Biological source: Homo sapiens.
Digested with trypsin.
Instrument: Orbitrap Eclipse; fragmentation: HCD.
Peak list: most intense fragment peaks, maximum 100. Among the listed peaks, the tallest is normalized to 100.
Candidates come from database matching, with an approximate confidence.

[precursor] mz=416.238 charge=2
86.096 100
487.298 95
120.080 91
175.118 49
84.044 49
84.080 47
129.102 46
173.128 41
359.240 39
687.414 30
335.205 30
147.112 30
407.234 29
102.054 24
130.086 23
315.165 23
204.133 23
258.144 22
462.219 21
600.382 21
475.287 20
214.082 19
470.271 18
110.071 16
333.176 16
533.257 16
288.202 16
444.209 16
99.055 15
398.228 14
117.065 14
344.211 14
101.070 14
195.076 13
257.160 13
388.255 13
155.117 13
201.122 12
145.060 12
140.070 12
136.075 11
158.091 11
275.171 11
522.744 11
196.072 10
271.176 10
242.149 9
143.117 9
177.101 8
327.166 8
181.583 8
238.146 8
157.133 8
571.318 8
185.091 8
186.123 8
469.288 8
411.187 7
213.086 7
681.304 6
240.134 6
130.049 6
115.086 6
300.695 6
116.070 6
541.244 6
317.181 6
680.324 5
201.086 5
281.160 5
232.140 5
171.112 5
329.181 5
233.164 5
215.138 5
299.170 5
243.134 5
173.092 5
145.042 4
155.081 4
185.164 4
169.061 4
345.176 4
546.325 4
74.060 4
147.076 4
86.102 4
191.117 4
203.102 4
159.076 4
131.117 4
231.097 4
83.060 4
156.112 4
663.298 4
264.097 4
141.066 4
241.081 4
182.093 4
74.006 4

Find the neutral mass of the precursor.
830.461 Da. Working: subtract the proton mass 1.00728 from the m/z, then multiply by 2.

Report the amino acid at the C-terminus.
Residue: arginine (R).

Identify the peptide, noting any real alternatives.
GSSIQALR 99%

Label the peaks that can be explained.
84.04 imm(Q-17), 86.10 imm(L/I), 101.07 imm(Q), 117.07 a2, 145.06 b2, 158.09 y1-17, 175.12 y1, 214.08 b3-18, 271.18 y2-17, 288.20 y2, 300.70 y5^2, 317.18 a4, 327.17 b4-18, 329.18 SIQ internal, 335.21 y6-18^2, 344.21 y6^2, 345.18 b4, 359.24 y3, 407.23 precursor-18^2, 469.29 y4-18, 470.27 y4-17, 487.30 y4, 600.38 y5, 687.41 y6

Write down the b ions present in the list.
b2 and b4.

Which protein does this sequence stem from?
Spectrin alpha chain, non-erythrocytic 1 (SPTAN1, Q13813), residues 943 to 950.